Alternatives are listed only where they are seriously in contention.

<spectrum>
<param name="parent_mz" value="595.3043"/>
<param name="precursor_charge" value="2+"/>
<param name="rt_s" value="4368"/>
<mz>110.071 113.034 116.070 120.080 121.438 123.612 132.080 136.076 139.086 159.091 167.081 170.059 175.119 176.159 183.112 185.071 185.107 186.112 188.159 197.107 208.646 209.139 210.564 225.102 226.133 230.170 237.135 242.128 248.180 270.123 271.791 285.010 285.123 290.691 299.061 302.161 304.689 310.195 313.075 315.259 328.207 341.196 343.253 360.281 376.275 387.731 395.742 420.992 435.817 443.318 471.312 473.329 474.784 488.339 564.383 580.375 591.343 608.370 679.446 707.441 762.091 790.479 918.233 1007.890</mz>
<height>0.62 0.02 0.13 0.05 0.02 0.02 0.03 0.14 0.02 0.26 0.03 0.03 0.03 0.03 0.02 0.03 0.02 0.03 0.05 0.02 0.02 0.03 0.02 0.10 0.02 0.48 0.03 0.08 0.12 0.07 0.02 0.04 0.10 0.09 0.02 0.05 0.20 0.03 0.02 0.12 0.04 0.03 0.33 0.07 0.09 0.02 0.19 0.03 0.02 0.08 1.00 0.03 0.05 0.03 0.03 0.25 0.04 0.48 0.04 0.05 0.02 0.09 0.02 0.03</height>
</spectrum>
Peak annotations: 116.070 [y1 +P], 343.253 [b1 +(tmt)-I], 471.312 [b2 +Q], 608.370 [b3 +H], 707.441 [b4 +V], 591.343 [b3-NH3], 790.479 [b5-H3PO4], 395.742 [b5-H3PO4++], 315.259 [a1], 443.318 [a2], 580.375 [a3], 679.446 [a4], 209.139 [internal HV-CO], 237.135 [internal HV], 110.071 [imm H], 159.091 [imm W], 230.170 [intact tag]
Peptide candidates: {"(tmt)-IQHVT(ph)WP": 0.99}
Elemental formula: C50[13C]4H82N12[15N]O15P
Precursor mass error: +3.8 ppm
Cleavages seen: 5 of 6
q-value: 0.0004
Source protein: Ashwin (C2orf49, Q9BVC5)
Taxon: Homo sapiens
Measured neutral mass: 1188.594 Da

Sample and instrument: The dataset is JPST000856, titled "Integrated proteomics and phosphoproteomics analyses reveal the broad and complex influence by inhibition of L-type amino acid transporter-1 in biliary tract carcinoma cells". Sample organism: Homo sapiens. Sample details: strain: KKU-100; material: biliary tract cancer cells; extract: IMAC phosphopeptide enrichment. Peptides were produced with trypsin as the protease. Spectrometer: Q Exactive.